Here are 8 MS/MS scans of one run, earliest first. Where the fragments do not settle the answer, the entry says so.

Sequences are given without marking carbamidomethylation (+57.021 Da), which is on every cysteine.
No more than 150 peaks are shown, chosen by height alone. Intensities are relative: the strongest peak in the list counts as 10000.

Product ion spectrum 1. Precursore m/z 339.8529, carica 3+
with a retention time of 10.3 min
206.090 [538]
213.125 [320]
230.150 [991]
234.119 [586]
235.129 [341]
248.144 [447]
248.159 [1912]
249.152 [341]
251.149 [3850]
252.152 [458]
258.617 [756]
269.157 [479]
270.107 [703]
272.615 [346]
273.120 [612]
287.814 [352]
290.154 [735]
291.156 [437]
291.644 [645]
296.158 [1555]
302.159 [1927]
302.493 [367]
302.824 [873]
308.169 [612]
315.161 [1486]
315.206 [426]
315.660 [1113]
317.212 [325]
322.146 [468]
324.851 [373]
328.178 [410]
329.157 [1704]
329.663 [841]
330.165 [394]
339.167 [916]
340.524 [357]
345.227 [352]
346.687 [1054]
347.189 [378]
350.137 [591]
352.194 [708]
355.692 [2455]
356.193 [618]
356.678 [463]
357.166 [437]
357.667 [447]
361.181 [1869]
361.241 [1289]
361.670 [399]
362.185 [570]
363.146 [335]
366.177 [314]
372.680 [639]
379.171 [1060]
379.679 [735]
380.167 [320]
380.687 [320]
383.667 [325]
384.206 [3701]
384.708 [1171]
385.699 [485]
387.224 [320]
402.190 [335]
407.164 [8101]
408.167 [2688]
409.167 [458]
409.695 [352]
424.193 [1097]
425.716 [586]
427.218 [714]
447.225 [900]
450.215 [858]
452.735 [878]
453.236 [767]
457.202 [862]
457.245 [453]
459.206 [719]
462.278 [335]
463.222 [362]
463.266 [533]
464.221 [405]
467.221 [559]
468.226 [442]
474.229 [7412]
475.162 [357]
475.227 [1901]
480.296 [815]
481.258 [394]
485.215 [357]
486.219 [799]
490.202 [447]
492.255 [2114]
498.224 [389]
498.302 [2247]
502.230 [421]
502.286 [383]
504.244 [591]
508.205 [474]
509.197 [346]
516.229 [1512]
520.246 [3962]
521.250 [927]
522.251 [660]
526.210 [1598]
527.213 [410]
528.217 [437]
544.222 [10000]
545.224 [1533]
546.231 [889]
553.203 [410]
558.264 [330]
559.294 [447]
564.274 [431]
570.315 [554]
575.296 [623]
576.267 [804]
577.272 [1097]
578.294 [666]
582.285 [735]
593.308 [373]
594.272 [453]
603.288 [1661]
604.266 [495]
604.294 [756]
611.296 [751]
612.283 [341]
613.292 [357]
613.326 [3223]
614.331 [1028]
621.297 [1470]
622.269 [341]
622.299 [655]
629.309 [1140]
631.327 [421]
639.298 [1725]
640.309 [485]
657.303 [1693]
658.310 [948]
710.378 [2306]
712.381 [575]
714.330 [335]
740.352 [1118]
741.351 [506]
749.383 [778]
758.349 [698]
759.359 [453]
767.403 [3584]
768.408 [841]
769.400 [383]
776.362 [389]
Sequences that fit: {"IHGPDHLTK": "99%"}
PTMs: none; Theoretical neutral mass: 1016.5403 Da; Backbone bonds with an ion: 7 of 8; Stretches of unproven order: T8-K9
Annotation: y2-H2O 230.150, y2 248.159, b2 251.149, b2 isotope 252.152, int. GPD 270.107, b3-H2O 290.154, y8+++ 302.159, y8+++ isotope 302.493, b3 308.169, b6++ 329.157, y6-H2O++ 346.687, y6-H2O++ isotope 347.189, int. HLT 352.194, y6++ 355.692, y6++ isotope 356.193, y3 361.241, int. DHL 366.177, y7++ 384.206, y7++ isotope 384.708, b7++ 385.699, int. HGPD 407.164, int. HGPD isotope 408.167, int. HGPD 2nd isotope 409.167, b8-H2O++ 427.218, y8++ 452.735, y8++ isotope 453.236, int. DHLT 467.221, y4-H2O 480.296, a5 492.255, y4 498.302, b5-H2O 502.230, b5 520.246, b5 isotope 521.250, b5 2nd isotope 522.251, int. PDHLT 564.274, y5 613.326, y5 isotope 614.331, a6 629.309, b6-H2O 639.298, b6 657.303, b6 isotope 658.310, y6 710.378, y7-H2O 749.383, y7 767.403, y7 isotope 768.408

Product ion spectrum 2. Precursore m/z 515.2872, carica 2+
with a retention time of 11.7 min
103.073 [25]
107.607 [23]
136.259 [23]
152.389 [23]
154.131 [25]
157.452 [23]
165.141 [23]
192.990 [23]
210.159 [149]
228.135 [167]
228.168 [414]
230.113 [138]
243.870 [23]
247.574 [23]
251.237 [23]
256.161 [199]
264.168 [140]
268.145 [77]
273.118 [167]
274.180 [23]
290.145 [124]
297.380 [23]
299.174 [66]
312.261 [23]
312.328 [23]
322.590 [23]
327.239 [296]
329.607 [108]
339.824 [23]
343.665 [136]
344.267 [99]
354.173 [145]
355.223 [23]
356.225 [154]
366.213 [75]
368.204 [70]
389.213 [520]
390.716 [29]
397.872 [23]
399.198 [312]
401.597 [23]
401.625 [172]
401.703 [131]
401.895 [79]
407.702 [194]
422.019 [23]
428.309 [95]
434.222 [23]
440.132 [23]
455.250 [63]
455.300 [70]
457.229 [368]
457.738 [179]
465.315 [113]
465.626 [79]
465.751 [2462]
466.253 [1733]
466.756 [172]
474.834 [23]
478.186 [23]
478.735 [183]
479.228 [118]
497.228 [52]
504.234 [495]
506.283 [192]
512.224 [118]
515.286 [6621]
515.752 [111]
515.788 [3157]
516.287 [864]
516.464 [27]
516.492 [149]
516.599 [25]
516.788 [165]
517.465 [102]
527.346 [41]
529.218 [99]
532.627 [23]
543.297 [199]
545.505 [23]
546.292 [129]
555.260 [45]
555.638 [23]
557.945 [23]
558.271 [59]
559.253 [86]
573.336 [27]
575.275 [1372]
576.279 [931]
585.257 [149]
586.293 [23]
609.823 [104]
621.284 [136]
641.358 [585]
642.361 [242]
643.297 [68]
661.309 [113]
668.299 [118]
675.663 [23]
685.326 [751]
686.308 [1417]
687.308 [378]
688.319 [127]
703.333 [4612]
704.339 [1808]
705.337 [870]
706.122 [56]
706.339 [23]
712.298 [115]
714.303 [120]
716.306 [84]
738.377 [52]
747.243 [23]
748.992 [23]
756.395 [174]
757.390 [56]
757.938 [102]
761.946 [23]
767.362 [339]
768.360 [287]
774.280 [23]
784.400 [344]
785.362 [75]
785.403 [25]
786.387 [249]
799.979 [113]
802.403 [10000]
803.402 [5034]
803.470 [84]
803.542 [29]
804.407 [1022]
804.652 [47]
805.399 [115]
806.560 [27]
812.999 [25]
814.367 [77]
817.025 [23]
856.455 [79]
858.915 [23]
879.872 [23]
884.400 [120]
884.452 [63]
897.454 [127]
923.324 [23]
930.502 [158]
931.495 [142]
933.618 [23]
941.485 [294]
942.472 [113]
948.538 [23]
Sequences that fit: {"VKVQADVDR": "99%"}
PTMs: none; Theoretical neutral mass: 1028.5615 Da; Backbone bonds with an ion: 7 of 8; Stretches of unproven order: D8-R9
Annotation: b2-H2O 210.159, int. VQ 228.135, b2 228.168, y2-NH3 273.118, y2 290.145, b3 327.239, int. KVQ 356.225, y3 389.213, y7++ 401.703, b4 455.300, y8++ 465.751, y8++ isotope 466.253, y8++ 2nd isotope 466.756, y4 504.234, precursor-H2O++ 506.283, precursor++ 515.286, precursor++ isotope 515.788, precursor++ 2nd isotope 516.287, y5 575.275, y5 isotope 576.279, b6 641.358, b6 isotope 642.361, y6-H2O 685.326, y6-NH3 686.308, y6-NH3 isotope 687.308, y6 703.333, y6 isotope 704.339, y6 2nd isotope 705.337, y6 3rd isotope 706.339, y7-H2O 784.400, y7-H2O isotope 785.403, y7 802.403, y7 isotope 803.402, y7 2nd isotope 804.407, y8 930.502

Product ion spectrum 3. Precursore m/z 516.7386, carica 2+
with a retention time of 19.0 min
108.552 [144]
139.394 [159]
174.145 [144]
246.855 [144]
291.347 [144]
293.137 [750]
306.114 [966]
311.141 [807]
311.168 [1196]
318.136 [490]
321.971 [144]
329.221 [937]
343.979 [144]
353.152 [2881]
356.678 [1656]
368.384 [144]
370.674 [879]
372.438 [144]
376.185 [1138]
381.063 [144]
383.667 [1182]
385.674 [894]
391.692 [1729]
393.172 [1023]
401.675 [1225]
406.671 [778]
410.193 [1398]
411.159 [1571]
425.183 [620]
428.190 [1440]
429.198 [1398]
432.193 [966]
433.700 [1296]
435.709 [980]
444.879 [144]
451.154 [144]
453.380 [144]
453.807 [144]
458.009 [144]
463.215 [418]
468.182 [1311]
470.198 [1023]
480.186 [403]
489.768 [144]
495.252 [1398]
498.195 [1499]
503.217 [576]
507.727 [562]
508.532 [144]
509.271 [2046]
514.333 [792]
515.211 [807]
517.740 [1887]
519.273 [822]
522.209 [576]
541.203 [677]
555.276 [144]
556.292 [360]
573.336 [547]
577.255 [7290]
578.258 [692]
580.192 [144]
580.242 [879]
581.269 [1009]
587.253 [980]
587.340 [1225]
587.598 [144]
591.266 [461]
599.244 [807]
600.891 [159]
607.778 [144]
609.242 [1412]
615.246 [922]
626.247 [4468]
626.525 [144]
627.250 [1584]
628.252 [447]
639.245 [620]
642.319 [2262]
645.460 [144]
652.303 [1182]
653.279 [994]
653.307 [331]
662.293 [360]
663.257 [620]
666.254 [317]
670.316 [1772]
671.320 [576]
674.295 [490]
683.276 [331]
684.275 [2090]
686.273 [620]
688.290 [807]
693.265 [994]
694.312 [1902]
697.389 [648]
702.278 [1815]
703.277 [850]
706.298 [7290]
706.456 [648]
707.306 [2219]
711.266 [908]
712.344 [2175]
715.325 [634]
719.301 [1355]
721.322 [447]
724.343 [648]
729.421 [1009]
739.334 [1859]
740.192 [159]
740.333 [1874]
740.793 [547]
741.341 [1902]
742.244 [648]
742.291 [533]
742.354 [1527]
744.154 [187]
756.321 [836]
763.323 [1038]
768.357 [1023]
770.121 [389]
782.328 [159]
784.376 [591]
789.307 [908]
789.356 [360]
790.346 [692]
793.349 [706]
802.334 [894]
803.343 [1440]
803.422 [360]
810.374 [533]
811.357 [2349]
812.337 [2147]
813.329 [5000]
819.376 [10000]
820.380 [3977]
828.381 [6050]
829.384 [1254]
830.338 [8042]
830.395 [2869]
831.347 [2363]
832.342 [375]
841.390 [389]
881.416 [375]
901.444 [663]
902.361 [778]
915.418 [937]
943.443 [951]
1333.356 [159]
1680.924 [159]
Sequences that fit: no peptide assigned

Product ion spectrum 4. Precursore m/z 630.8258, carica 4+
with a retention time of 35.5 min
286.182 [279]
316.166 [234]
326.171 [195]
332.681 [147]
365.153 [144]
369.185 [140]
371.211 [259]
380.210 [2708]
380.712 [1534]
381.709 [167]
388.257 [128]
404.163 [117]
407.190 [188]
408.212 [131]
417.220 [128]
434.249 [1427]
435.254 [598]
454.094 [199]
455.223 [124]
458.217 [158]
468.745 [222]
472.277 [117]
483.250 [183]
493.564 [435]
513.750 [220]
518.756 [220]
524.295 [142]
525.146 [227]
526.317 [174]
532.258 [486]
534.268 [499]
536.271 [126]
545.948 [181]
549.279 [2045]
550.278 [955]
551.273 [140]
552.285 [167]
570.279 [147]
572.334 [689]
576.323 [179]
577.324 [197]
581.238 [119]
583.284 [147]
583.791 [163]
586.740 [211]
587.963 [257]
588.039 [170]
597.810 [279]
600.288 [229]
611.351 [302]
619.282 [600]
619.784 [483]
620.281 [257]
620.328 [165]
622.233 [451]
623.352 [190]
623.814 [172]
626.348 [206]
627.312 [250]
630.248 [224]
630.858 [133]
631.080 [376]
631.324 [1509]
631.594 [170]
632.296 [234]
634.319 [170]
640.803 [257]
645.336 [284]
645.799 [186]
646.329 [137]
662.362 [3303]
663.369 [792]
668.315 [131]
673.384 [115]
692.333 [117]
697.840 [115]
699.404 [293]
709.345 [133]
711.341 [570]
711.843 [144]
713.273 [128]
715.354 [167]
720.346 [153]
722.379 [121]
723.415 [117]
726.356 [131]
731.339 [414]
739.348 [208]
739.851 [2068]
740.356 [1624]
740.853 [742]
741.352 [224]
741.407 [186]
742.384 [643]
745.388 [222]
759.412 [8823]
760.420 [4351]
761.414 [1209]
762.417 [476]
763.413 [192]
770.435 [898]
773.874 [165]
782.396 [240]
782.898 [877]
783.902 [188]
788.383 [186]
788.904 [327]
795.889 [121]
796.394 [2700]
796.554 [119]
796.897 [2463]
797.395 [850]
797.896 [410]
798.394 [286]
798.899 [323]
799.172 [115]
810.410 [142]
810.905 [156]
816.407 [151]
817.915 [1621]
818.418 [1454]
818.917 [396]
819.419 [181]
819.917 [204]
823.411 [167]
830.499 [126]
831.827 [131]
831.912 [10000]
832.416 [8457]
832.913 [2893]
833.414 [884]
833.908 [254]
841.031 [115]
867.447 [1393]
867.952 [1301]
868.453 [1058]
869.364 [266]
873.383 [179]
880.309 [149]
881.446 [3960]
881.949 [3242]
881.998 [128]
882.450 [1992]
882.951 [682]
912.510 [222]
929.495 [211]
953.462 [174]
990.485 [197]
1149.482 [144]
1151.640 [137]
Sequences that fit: {"AYYDAERRPDAIGLAVPLDMRK": "99%"}
PTMs: none; Theoretical neutral mass: 2519.2955 Da; Backbone bonds with an ion: 11 of 21; Stretches of unproven order: A1-E6, R8-D10, A11-I12, M20-K22
Annotation: y2-NH3 286.182, int. PLD 326.171, int. RPD 369.185, y6-H2O++ 371.211, y6++ 380.210, y6++ isotope 380.712, y3-NH3 417.220, y3 434.249, y3 isotope 435.254, b13+++ 493.564, y4-NH3 532.258, y4 549.279, y4 isotope 550.278, b16+++ 587.963, b10++ 619.282, b10++ isotope 619.784, b10++ 2nd isotope 620.281, y5-NH3 645.336, b11-H2O++ 645.799, y5 662.362, y5 isotope 663.369, b12++ 711.341, b12++ isotope 711.843, b6 713.273, b13-NH3++ 731.339, b13++ 739.851, b13++ isotope 740.356, b13++ 2nd isotope 740.853, b13++ 3rd isotope 741.352, y6-H2O 741.407, y6-NH3 742.384, y6 759.412, y6 isotope 760.420, b14++ 796.394, b14++ isotope 796.897, b14++ 2nd isotope 797.395, b14++ 3rd isotope 797.896, b15++ 831.912, b15++ isotope 832.416, b15++ 2nd isotope 832.913, b15++ 3rd isotope 833.414, b7 869.364, b16++ 881.446, b16++ isotope 881.949, b16++ 2nd isotope 882.450, b16++ 3rd isotope 882.951

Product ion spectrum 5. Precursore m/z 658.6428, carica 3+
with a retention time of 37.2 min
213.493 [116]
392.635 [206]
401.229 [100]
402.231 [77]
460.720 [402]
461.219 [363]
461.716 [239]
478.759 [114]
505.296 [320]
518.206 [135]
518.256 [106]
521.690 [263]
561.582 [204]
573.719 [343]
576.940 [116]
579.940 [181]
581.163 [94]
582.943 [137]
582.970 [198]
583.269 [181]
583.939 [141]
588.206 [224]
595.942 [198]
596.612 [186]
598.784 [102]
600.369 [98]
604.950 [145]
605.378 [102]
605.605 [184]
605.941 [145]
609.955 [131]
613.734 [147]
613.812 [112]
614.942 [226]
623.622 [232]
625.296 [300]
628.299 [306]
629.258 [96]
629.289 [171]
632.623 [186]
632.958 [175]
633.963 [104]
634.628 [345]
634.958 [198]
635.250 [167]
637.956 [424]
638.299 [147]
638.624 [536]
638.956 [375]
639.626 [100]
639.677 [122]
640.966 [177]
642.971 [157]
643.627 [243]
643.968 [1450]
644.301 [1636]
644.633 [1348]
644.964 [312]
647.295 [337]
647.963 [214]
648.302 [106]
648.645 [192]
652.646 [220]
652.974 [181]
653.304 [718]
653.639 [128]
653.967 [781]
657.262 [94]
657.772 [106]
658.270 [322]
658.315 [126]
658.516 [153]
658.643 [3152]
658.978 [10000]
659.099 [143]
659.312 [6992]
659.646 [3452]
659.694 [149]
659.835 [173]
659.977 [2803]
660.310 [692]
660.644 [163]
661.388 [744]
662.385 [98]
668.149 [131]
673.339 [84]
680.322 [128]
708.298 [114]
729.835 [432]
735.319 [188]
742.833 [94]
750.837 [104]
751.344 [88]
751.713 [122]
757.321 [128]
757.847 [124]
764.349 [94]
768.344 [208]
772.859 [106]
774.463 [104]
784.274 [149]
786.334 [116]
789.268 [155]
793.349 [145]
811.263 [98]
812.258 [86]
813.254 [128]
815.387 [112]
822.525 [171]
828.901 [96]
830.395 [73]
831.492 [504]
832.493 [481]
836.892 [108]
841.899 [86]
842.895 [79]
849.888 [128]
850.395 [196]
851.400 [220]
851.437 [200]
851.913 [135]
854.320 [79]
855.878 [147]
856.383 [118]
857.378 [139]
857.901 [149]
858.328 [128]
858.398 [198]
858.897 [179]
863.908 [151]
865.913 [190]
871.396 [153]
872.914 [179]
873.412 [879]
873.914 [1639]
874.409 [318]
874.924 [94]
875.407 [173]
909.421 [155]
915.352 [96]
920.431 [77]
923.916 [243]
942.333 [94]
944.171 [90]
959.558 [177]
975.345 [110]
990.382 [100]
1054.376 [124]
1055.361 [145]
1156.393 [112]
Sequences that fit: no reliable match

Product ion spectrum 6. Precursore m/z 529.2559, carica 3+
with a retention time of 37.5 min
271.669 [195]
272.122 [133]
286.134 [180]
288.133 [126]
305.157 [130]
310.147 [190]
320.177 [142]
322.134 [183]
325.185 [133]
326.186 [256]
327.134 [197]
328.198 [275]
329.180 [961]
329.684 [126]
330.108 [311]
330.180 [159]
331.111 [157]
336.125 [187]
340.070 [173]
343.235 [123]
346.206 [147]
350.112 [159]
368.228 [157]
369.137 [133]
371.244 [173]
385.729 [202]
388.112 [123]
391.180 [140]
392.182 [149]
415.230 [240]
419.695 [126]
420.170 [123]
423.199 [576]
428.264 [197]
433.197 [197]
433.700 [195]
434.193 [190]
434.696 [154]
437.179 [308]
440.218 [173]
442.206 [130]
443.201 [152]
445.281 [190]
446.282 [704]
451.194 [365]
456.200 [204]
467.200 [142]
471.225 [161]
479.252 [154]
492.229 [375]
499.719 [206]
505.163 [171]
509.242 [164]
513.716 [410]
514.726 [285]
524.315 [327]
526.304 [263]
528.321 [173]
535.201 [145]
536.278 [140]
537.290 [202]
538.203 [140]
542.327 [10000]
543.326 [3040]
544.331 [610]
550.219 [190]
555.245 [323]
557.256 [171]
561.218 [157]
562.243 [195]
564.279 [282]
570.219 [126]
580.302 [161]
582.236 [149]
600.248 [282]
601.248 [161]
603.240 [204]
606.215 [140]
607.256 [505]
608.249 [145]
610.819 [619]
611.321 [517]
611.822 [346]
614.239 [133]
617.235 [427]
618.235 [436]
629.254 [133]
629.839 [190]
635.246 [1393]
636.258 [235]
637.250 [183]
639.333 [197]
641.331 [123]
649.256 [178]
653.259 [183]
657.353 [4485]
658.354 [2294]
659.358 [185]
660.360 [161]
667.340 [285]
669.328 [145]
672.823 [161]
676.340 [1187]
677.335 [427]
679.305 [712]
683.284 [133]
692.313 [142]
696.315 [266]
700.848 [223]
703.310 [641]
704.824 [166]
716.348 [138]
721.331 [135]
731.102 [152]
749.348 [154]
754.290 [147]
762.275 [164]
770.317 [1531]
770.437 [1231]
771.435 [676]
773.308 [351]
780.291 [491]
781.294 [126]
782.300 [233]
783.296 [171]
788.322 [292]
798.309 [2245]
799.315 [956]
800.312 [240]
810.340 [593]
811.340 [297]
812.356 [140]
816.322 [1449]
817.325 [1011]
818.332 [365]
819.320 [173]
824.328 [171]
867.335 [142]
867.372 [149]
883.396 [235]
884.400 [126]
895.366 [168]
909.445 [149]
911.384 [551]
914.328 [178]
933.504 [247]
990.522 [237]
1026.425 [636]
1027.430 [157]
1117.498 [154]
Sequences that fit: {"DTMFTGYLDPVQAK": "99%"}
PTMs: none; Theoretical neutral mass: 1584.7494 Da; Backbone bonds with an ion: 7 of 13; Stretches of unproven order: D1-T5, Q12-K14
Annotation: y5++ 271.669, y6-H2O++ 320.177, int. PVQ 325.185, y3-H2O 328.198, y6++ 329.180, y6++ isotope 329.684, b3-H2O 330.108, b3-H2O isotope 331.111, y3 346.206, y7++ 385.729, int. YLD 392.182, y4 445.281, y10-H2O++ 537.290, y5 542.327, y5 isotope 543.326, y5 2nd isotope 544.331, y11-H2O++ 610.819, y11-H2O++ isotope 611.321, y11-H2O++ 2nd isotope 611.822, b6-H2O 635.246, y6-H2O 639.333, b6 653.259, y6 657.353, y6 isotope 658.354, y6 2nd isotope 659.358, y6 3rd isotope 660.360, y12-H2O++ 676.340, y7 770.437, y7 isotope 771.435, a7 788.322, b7-H2O 798.309, b7-H2O isotope 799.315, b7-H2O 2nd isotope 800.312, b7 816.322, b7 isotope 817.325, b7 2nd isotope 818.332, b8-H2O 911.384, y8 933.504, y9 990.522, b9-H2O 1026.425, b9-H2O isotope 1027.430

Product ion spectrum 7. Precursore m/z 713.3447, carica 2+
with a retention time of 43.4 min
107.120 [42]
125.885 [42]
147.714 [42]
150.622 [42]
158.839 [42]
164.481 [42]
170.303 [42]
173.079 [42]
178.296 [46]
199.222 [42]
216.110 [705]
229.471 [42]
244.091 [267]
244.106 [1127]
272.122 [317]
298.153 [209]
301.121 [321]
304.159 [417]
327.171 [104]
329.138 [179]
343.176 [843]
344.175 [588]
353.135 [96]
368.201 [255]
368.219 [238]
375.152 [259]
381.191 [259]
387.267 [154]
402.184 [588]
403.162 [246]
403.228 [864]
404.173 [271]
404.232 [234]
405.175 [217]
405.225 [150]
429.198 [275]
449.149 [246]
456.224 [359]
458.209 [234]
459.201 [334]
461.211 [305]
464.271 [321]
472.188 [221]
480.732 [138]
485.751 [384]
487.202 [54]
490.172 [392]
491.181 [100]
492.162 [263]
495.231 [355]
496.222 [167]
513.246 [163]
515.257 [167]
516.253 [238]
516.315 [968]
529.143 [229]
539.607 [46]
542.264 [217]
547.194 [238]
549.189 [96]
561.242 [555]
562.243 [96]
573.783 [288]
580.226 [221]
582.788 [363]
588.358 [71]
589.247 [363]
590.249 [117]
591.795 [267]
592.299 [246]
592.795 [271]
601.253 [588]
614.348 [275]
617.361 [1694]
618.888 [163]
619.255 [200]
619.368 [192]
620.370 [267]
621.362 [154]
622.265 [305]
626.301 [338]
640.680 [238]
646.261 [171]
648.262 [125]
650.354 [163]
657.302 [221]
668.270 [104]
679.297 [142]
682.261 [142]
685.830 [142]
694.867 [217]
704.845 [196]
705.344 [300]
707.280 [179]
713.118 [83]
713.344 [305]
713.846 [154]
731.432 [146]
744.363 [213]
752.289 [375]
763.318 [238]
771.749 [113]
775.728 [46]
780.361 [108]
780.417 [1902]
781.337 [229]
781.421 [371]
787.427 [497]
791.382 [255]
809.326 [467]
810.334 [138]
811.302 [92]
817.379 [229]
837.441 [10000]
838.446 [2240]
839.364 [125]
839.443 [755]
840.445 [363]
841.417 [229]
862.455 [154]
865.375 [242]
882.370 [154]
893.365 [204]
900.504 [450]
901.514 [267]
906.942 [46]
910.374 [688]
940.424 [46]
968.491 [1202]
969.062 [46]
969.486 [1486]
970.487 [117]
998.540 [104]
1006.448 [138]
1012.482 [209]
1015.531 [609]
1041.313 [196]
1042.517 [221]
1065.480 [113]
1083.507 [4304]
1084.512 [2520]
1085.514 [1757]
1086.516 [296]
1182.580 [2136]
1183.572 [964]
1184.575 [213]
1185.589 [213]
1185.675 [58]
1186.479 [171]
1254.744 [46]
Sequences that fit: {"GWVDMGYTIVER": "99%"}
PTMs: none; Theoretical neutral mass: 1424.6758 Da; Backbone bonds with an ion: 9 of 11; Stretches of unproven order: G1-W2, E11-R12
Annotation: a2 216.110, b2 244.106, y2 304.159, b3 343.176, int. VDMG 403.162, y3 403.228, y3 isotope 404.232, b4 458.209, y4 516.315, y9++ 542.264, y10-H2O++ 582.788, b5 589.247, b5 isotope 590.249, y10++ 591.795, y10++ isotope 592.299, y5 617.361, b6 646.261, precursor-NH3++ 704.845, precursor-NH3++ isotope 705.344, precursor++ 713.344, precursor++ isotope 713.846, y6 780.417, a7 781.337, y6 isotope 781.421, b7 809.326, b7 isotope 810.334, y7 837.441, y7 isotope 838.446, y7 2nd isotope 839.443, y7 3rd isotope 840.445, b8 910.374, y8 968.491, y9-H2O 1065.480, y9 1083.507, y9 isotope 1084.512, y9 2nd isotope 1085.514, y9 3rd isotope 1086.516, y10 1182.580

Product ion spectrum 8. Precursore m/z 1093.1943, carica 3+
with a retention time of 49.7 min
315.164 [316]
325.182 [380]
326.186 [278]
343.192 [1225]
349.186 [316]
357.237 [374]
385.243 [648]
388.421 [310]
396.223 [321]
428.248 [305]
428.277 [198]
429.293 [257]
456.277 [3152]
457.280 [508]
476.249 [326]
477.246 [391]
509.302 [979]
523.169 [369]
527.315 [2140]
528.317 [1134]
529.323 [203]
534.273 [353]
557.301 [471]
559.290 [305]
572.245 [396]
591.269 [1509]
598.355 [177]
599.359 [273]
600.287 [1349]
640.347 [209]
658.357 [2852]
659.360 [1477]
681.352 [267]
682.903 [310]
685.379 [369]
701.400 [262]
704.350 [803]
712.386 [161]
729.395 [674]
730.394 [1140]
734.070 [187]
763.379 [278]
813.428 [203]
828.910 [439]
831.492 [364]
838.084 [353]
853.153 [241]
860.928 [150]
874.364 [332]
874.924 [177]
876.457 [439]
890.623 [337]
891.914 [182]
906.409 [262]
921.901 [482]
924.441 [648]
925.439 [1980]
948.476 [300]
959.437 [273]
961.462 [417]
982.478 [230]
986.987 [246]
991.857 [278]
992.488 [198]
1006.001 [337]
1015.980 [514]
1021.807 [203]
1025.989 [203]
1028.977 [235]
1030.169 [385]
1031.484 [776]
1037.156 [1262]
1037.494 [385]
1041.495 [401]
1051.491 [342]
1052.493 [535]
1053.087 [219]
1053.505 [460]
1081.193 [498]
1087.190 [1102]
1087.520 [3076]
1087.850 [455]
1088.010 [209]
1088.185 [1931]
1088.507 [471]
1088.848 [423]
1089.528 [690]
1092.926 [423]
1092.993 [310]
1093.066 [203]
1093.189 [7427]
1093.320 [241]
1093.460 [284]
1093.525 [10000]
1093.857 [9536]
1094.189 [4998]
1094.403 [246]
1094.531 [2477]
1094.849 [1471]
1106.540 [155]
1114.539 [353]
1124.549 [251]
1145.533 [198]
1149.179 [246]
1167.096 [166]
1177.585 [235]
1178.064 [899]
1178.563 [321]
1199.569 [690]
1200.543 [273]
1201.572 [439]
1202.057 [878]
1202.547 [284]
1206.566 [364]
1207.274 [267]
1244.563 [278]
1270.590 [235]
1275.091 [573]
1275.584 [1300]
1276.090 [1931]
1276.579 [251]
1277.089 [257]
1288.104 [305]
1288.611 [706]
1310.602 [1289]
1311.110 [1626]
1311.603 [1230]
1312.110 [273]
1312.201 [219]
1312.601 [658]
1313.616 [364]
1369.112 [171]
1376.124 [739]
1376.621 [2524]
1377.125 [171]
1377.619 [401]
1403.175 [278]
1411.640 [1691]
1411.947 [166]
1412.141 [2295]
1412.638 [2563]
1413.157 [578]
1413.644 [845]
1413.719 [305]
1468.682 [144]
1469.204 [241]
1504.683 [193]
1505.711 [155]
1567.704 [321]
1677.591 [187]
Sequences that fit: not identified

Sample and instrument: The specimen is from Mycobacterium phage Bxb1. Highly purified mycobacteriophage Bxb1 particles were digested to identify the proteins associated with the phage particle. A single run of purified phage particles was analysed. Sample details: material: purified phage particles; extract: SDS lysate, S-trap tryptic digest. Peptides were generated by digestion with trypsin. Measured on timsTOF Pro 2.